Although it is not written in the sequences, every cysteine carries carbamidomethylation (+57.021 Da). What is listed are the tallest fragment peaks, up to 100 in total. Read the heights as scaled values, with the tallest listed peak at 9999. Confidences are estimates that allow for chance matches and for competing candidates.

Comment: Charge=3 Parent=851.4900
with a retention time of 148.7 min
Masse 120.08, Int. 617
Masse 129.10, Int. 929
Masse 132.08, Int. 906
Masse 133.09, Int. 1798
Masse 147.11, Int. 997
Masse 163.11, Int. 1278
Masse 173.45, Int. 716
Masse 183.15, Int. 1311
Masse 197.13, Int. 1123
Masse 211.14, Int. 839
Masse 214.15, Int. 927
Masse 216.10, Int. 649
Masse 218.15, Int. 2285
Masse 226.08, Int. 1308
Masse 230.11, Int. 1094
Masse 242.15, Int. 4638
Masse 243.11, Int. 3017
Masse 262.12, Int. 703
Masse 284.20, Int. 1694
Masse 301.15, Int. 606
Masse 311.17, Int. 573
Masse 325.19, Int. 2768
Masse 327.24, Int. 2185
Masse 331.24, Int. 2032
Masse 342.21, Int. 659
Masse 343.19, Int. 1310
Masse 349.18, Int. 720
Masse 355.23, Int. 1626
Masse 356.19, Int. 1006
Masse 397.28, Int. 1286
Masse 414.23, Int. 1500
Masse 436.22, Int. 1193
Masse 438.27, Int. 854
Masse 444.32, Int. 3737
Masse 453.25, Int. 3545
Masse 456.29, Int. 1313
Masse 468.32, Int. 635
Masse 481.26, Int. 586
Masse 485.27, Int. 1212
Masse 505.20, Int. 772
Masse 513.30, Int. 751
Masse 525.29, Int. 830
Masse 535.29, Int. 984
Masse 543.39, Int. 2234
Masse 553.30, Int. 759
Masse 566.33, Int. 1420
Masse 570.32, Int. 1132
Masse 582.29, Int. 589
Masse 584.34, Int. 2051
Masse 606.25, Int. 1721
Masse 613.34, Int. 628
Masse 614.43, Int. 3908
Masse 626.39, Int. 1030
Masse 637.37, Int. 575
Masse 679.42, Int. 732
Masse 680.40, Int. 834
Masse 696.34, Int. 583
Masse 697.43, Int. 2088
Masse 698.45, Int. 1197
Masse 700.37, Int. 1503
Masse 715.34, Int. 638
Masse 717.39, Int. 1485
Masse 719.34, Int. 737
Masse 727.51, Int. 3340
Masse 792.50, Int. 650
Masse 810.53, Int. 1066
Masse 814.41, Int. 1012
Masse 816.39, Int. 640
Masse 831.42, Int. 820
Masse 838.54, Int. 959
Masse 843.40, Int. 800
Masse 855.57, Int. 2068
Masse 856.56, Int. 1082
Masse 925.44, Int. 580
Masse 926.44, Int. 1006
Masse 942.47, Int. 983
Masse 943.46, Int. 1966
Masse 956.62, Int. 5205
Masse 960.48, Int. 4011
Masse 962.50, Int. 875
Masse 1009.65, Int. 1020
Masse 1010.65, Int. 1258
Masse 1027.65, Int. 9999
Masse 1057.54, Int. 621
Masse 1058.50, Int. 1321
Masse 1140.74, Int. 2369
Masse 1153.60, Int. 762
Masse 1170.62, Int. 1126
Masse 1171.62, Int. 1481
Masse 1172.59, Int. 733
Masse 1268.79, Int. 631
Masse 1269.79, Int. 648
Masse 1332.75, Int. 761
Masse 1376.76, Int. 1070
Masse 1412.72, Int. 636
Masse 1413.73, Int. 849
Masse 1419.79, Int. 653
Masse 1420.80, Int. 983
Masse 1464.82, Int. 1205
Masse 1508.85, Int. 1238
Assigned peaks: y10 at 1027.65; y9 at 956.62; b3 at 242.15; b9 at 960.48; y6 at 614.43; y4 at 444.32; PINQ internal at 453.25; y7 at 727.51; NQ internal at 243.11; PIN internal at 325.19; y11 at 1140.74; y2 at 218.15; y5 at 543.39; a4 at 327.24; y8 at 855.57; y3 at 331.24; b9-NH3 at 943.46; GLI internal at 284.20; b4 at 355.23; b7-NH3 at 700.37; QIAT internal at 414.23; b7 at 717.39; PINQI internal at 566.33; b5 at 456.29; PI-CO internal at 183.15; IAVL internal at 397.28; y10-H2O M+1 at 1010.65; b6 at 570.32; b11 at 1170.62; TQ internal at 230.11; y12-NH3^2 at 626.39; y10-H2O at 1009.65; b8-NH3 at 814.41; INQ internal at 356.19; y1 at 147.11; b9-H2O at 942.47; y8-NH3 at 838.54; y1-H2O at 129.10; a3 at 214.15; b5-H2O at 438.27; b13 M+1 at 1413.73; PI internal at 211.14; b8 at 831.42; NFNE internal at 505.20; b11-NH3 at 1153.60; b6-NH3 at 553.30; NF internal at 262.12; TN internal at 216.10; y12 M+1 at 1269.79; b13 at 1412.72; y12 at 1268.79; b10 at 1057.54; imm F at 120.08; ATQ internal at 301.15; PINQIA internal at 637.37
Ranked matches:
  AGLITNFNEPINQIATQIAVLIAK, high, 99%
PTMs: none
Formula: C116H194N30O34
Theoretical neutral mass: 2551.4374 Da
Mass error: +4.2 ppm
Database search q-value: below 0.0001
Protein match: Importin-11 (IPO11, Q9UI26)
Position in protein: 92-115
Precursor neutral mass: 2551.448 Da

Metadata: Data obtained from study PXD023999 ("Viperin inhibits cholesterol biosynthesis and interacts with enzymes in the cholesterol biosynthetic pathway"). The sample under study is from Homo sapiens. Experimental condition: strain: HEK293T; material: cells; genotype: 3x-FLAG-viperin overexpression; treatment: anti-FLAG pull-down; extract: anti-FLAG immunoprecipitation. The peptides come from proteins digested with trypsin. Precursors were fragmented using HCD; instrument: Orbitrap Fusion.